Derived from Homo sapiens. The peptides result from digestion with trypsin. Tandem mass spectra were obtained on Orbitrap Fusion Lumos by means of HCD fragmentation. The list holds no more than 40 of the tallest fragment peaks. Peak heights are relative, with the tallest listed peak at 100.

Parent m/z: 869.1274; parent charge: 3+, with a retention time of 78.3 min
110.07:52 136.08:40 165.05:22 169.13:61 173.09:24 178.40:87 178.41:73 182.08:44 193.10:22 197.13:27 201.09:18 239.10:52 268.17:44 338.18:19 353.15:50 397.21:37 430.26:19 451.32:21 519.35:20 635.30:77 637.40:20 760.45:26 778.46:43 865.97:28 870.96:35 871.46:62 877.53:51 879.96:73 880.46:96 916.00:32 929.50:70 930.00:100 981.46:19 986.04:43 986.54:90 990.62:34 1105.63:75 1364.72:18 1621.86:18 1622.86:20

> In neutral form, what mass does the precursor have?
Computed: 2604.360 Da. Method: (m/z − 1.00728) × 3.

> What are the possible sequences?
(tmtpro)-TLTGTVIDSGDGVTHVIPVAEGY (0.99)

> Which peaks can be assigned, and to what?
110.07 (Imm-H), 136.08 (Imm-Y), 169.13 (internal PV-28), 173.09 (internal AE-28), 182.08 (y1), 197.13 (internal PV), 201.09 (internal AE), 239.10 (y2), 268.17 (internal PVA), 338.18 (internal VTH), 397.21 (internal PVAE), 519.35 (b2), 635.30 (y6), 760.45 (b5-18), 778.46 (b5), 870.96 (b15-18^2), 871.46 (b15-18^2 13C), 877.53 (b6), 879.96 (b15^2), 880.46 (b15^2 13C), 929.50 (b16^2), 930.00 (b16^2 13C), 986.04 (b17^2), 986.54 (b17^2 13C), 990.62 (b7), 1364.72 (b11), 1621.86 (b14), 1622.86 (b14 13C)